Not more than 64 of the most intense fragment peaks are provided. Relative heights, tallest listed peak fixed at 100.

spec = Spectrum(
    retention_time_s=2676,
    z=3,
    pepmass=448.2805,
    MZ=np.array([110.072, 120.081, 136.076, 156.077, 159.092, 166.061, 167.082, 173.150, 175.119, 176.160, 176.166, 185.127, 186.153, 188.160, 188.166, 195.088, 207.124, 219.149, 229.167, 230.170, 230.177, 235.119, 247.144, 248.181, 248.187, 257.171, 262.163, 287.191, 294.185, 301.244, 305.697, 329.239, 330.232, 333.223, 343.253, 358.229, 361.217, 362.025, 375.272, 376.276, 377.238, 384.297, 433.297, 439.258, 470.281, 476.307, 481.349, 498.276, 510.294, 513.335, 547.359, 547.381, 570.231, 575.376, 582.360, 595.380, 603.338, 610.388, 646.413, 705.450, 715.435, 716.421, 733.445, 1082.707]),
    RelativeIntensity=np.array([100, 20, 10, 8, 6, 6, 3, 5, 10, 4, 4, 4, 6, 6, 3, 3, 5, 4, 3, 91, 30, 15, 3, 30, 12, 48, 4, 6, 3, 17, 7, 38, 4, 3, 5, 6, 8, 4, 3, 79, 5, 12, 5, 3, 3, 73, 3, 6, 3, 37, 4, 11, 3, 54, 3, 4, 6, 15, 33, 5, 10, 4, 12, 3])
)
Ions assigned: 110.072 (H immonium), 120.081 (F immonium), 207.124 (internal PH-CO), 219.149 (internal FV-CO), 230.170 (tag ion), 235.119 (internal PH), 247.144 (internal FV), 257.171 (y(2)++), 301.244 (a(1)), 305.697 (y(3)++), 329.239 (b(1)), 376.276 (y(1)), 476.307 (b(2)), 513.335 (y(2)), 547.381 (a(3)), 575.376 (b(3)), 610.388 (y(3)), 646.413 (b(4)), 705.450 (a(5)), 715.435 (b(5)-H2O), 733.445 (b(5))
Rank 1: [TMT6plex]-VFVASPHK[TMT6plex]
Certainty: near certain, 99%
Precursor mass error: +1.7 ppm
Matched intensity: 72%
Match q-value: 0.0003
Protein's organism: Homo sapiens
Neutral mass: 1341.820 Da
Order taken from the database: none

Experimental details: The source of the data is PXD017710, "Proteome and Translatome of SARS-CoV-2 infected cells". Organism(s): Homo sapiens. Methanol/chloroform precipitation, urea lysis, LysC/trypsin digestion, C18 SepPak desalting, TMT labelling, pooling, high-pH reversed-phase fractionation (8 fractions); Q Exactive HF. Sample conditions: run type: fraction series; material: cells; fraction: 8. Cleaved with trypsin. Mass spectrometer Q Exactive HF, fragmentation HCD.